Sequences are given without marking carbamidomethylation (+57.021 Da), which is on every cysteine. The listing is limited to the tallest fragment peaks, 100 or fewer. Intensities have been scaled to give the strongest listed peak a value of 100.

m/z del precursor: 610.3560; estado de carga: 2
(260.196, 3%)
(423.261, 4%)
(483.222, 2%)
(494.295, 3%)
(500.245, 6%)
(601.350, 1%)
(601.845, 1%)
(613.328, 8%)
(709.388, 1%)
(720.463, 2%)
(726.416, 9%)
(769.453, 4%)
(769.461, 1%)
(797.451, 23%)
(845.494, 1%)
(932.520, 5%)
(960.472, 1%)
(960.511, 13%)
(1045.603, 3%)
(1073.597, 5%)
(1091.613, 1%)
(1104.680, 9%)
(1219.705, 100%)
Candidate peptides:
  DRIDLIAYLK 0.99
Modifications: none
Molecular formula: C56H94N14O16
Mass error: +0.2 ppm
Share of listed intensity explained: 98%
Bonds covered: 7 of 9
Protein: Cytochrome c (CCNA_01268, A0A0H3C7Q4)
Observed mass: 1218.697 Da
What each peak is: y2 = 260.196, y3 = 423.261, b4-NH3 = 483.222, y4 = 494.295, b4 = 500.245, precursor-H2O^2 = 601.350, precursor-NH3^2 = 601.845, b5 = 613.328, b6-NH3 = 709.388, y6 = 720.463, b6 = 726.416, a7 = 769.453, b7 = 797.451, a8 = 932.520, b8 = 960.511, a9 = 1045.603, b9 = 1073.597, y9 = 1104.680, precursor = 1219.705

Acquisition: organism=Caulobacter vibrioides NA1000. The proteins had been digested by trypsin. The mass spectrometer used for acquisition was timsTOF Pro.